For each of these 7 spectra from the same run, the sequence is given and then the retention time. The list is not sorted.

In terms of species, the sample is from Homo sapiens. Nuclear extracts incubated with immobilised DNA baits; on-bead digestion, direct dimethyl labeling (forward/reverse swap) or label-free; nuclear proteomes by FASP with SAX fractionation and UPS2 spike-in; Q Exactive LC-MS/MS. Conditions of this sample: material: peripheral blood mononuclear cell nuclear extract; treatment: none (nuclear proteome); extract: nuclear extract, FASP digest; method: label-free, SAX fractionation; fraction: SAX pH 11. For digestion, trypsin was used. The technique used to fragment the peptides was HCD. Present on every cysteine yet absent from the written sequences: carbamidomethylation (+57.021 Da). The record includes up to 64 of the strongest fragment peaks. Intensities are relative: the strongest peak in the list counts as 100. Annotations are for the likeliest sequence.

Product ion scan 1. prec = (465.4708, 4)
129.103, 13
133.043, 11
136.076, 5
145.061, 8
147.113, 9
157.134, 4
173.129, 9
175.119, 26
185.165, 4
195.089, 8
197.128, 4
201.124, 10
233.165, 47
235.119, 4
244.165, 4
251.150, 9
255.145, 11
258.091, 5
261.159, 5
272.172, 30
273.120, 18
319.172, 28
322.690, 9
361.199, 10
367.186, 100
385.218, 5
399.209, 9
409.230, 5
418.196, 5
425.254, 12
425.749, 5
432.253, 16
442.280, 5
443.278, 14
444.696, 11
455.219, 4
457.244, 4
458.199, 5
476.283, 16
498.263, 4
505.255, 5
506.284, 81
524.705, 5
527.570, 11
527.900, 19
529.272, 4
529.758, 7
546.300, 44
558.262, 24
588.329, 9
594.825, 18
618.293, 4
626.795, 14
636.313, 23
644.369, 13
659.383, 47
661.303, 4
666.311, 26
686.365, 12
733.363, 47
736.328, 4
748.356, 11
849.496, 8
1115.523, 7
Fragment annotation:
- y1, 175.119
- y2, 272.172
- y3, 409.230
- y4, 506.284
- y5, 666.311
- y9^2+, 529.758
- y10, 1115.523
- y10^2+, 558.262
- y11^2+, 626.795
- y11^3+, 418.196
- b2, 261.159
- y2-NH3, 255.145
- a2, 233.165
- imm. C(cam), 133.043
Peptide: FIQSMHGPTGHCPHPR
Estimated confidence: 99%
RT (min): 42.4

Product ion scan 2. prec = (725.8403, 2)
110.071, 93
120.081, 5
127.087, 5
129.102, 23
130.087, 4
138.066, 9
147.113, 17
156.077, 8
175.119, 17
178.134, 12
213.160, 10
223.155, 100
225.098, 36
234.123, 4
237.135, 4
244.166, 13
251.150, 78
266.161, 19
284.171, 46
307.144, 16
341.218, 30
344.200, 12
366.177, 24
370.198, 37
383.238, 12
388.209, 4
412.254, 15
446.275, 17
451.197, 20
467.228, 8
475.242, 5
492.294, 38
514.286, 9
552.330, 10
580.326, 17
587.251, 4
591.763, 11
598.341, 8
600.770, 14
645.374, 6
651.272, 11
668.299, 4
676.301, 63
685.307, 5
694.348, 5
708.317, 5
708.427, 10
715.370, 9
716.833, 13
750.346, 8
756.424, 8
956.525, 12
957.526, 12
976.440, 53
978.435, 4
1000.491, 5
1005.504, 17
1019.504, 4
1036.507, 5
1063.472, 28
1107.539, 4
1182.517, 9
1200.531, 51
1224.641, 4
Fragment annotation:
- y1, 147.113
- y2, 307.144
- y4, 451.197
- y6, 651.272
- y7, 750.346
- y9, 976.440
- y10, 1063.472
- y11, 1200.531
- y11^2+, 600.770
- b2, 251.150
- b3, 388.209
- b4, 475.242
- b9, 1000.491
- y1-H2O, 129.102
- y1-NH3, 130.087
- y11-H2O, 1182.517
- y11-H2O^2+, 591.763
- b3-H2O, 370.198
- a2, 223.155
- parent-H2O^2+, 716.833
- imm. H, 110.071
Peptide: HIHSPEVAESGCK
Estimated confidence: 99%
Probable co-eluting peptide: HSLEQKPTDAPPK, 2+, precursor 724.38. Ions: b2 225.098, y2 244.166, y3 341.218, y4 412.254, b4 467.228, b9 1036.507, b10 1107.539
RT (min): 25.9

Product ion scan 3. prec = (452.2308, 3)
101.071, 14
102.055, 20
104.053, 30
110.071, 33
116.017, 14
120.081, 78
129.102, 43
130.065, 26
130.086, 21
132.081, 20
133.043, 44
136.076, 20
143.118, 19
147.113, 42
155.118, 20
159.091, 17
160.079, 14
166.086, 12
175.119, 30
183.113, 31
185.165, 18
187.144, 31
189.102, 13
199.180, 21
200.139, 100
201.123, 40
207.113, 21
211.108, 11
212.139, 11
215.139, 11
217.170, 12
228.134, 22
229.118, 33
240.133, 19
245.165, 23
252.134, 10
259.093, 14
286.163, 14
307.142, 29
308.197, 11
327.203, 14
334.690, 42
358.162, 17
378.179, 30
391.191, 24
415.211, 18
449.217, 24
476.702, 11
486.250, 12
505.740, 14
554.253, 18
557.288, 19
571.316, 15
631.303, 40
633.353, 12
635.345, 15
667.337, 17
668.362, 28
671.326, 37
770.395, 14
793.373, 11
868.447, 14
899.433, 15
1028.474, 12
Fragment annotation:
- y1, 147.113
- y3, 415.211
- y4, 486.250
- y5, 557.288
- y6, 671.326
- y7, 770.395
- y8, 899.433
- y9, 1028.474
- b2, 228.134
- b3, 327.203
- y1-H2O, 129.102
- y1-NH3, 130.086
- y9-H2O^2+, 505.740
- b2-NH3, 211.108
- b6-NH3, 667.337
- a2, 200.139
- int VEE, 358.162
- imm. E, 102.055
- imm. M, 104.053
- imm. H, 110.071
Peptide: NLVEEVNAAHMK
Estimated confidence: 99%
RT (min): 110.4

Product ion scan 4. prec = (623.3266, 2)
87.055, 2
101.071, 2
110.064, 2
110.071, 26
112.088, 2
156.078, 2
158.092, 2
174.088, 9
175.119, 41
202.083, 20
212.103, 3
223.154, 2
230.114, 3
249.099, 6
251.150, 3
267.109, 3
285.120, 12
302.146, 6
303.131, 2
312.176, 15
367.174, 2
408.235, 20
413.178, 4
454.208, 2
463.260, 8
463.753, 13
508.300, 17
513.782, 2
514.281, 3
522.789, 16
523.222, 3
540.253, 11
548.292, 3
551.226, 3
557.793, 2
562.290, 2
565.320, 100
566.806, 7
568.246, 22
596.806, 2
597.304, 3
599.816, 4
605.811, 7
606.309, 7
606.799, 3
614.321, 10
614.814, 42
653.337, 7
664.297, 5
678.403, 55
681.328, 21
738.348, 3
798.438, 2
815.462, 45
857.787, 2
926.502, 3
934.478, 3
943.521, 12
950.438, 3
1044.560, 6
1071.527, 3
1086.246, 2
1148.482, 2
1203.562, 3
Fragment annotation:
- y1, 175.119
- y2, 312.176
- y4, 508.300
- y5, 565.320
- y6, 678.403
- y7, 815.462
- y7^2+, 408.235
- y8, 943.521
- y9, 1044.560
- y9^2+, 522.789
- b2, 202.083
- b3, 303.131
- b5, 568.246
- b6, 681.328
- b7, 738.348
- b9, 934.478
- b10, 1071.527
- y1-NH3, 158.092
- y5-NH3, 548.292
- y7-NH3, 798.438
- y8-NH3, 926.502
- y8-NH3^2+, 463.753
- y9-H2O^2+, 513.782
- y9-NH3^2+, 514.281
- y10-NH3^2+, 557.793
- b3-H2O, 285.120
- b4-H2O, 413.178
- b5-NH3, 551.226
- b6-NH3, 664.297
- a1, 87.055
- a2, 174.088
- a5, 540.253
- a6, 653.337
- parent-H2O^2+, 614.321
- parent-NH3^2+, 614.814
- int TQ-H2O, 212.103
- int HL-CO, 223.154
- int TQ, 230.114
- int HL, 251.150
- int TQH, 367.174
- imm. Q, 101.071
- imm. H, 110.071
- imm. R-NH3, 112.088
Peptide: NSTQHLGPVHR
Estimated confidence: 99%
RT (min): 21.5

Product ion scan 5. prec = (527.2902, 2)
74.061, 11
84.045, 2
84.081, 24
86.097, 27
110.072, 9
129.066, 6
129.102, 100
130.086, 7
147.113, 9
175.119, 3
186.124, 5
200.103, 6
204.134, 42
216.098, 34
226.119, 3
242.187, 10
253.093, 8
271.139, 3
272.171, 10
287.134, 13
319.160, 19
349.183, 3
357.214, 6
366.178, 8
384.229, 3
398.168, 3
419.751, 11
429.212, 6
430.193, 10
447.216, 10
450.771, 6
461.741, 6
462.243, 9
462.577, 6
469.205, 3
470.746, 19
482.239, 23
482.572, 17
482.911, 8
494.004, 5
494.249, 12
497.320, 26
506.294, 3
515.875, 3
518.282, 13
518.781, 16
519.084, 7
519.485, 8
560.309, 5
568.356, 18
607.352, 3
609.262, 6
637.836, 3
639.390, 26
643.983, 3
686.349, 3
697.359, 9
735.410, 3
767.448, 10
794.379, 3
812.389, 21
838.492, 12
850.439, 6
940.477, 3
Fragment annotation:
- y1, 147.113
- y2, 204.134
- y3, 319.160
- y4, 447.216
- y5, 560.309
- y6, 697.359
- y6^2+, 349.183
- y7, 812.389
- y8, 940.477
- y8^2+, 470.746
- b2, 242.187
- b3, 357.214
- b5, 607.352
- b6, 735.410
- b7, 850.439
- y1-H2O, 129.102
- y1-NH3, 130.086
- y2-H2O, 186.124
- y4-H2O, 429.212
- y4-NH3, 430.193
- y7-H2O, 794.379
- y8-H2O^2+, 461.741
- parent-H2O^2+, 518.282
- parent-NH3^2+, 518.781
- int DHI, 366.178
- imm. Q-NH3, 84.045
- imm. K-NH3, 84.081
- imm. L/I, 86.097
- imm. H, 110.072
Peptide: IKDHIQN(+0.98)GK
Estimated confidence: 99%
RT (min): 10.6

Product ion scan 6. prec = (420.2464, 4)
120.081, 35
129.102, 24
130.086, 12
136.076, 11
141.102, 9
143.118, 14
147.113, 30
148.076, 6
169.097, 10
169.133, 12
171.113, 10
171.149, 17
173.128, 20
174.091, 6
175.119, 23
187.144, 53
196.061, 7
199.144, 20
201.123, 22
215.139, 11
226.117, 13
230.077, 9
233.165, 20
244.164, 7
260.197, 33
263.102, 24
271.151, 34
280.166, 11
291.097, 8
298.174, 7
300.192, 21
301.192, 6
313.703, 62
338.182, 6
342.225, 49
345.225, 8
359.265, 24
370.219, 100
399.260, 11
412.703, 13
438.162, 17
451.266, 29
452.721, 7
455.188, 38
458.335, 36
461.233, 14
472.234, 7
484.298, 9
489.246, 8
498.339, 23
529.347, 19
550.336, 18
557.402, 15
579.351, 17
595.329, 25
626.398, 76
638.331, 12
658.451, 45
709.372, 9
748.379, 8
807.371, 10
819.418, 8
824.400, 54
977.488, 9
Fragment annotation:
- y1, 147.113
- y2, 260.197
- y3, 359.265
- y4, 458.335
- y5, 557.402
- y6, 658.451
- b2, 271.151
- b3, 370.219
- b5, 595.329
- b6, 709.372
- b7, 824.400
- b7^2+, 412.703
- b8^2+, 461.233
- y1-H2O, 129.102
- y1-NH3, 130.086
- b7-NH3, 807.371
- b8-NH3^2+, 452.721
- a3, 342.225
- int PVT-H2O, 280.166
- int PVT, 298.174
- int VTV, 300.192
- int VTVV, 399.260
- int PQND, 455.188
Peptide: RNVPQNDPVTVVVLK
Estimated confidence: 99%
RT (min): 142.5

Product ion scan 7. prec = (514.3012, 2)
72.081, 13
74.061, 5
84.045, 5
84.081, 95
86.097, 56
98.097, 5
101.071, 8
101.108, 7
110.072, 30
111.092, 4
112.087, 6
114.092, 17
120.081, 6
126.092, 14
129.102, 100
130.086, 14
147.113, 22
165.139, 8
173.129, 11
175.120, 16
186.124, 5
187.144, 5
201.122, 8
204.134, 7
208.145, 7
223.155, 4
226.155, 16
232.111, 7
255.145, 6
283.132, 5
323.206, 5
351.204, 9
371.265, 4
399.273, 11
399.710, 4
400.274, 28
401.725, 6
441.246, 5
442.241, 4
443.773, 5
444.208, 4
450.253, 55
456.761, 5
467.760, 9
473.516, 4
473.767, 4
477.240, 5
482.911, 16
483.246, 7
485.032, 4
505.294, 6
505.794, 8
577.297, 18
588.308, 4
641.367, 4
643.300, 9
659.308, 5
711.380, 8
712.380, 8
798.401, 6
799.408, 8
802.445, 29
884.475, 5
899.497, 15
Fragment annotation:
- y1, 147.113
- y2, 204.134
- y3, 351.204
- y5, 577.297
- y7, 802.445
- y7^2+, 401.725
- y8, 899.497
- y8^2+, 450.253
- b2, 226.155
- b3, 323.206
- b8^2+, 441.246
- y1-H2O, 129.102
- y1-NH3, 130.086
- y2-H2O, 186.124
- y4-NH3^2+, 232.111
- b2-H2O, 208.145
- a1, 101.108
- parent-H2O^2+, 505.294
- imm. E-H2O, 84.045
- imm. K-NH3, 84.081
- imm. F, 120.081
- parent-H2O^2+ 13C, 505.794
Peptide: KPPKPEFGK
Estimated confidence: 99%
RT (min): 20.4